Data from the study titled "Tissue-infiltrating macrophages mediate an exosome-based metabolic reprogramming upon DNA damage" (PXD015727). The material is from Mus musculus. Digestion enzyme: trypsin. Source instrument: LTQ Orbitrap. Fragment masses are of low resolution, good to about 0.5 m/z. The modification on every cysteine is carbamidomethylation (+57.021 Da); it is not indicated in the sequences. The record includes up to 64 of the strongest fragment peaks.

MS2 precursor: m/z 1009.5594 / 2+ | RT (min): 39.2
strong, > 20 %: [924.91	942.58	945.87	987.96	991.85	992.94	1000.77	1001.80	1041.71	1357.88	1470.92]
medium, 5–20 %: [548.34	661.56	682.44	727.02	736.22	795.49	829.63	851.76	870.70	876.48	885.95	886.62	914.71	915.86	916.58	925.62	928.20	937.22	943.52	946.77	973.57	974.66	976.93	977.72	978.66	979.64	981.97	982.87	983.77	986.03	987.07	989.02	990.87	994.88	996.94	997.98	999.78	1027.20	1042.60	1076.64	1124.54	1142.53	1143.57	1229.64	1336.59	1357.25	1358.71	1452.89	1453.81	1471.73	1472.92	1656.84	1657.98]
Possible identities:
1) AVPREELFVTSKLWNTK, very high
Modifications: none; Elemental formula: C93H148N24O26; Monoisotopic mass: 2017.0997 Da; Matched intensity: 46%; Backbone bonds with an ion: 10 of 16; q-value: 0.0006; Precursor neutral mass: 2017.104 Da
Identified fragments: 548.34 y4+, 661.56 y5+, 682.44 b6+, 795.49 b7+, 876.48 y7+, 924.91 y15++, 925.62 b8-NH3+, 942.58 b8+, 943.52 b8+ isotope, 977.72 y8+, 1000.77 parent-H2O++, 1041.71 b9+, 1042.60 b9+ isotope, 1076.64 y9+, 1124.54 b10-H2O+, 1229.64 b11+, 1357.88 b12+, 1358.71 b12+ isotope, 1452.89 b13-H2O+, 1470.92 b13+, 1471.73 b13+ isotope, 1656.84 b14+, 1657.98 b14+ isotope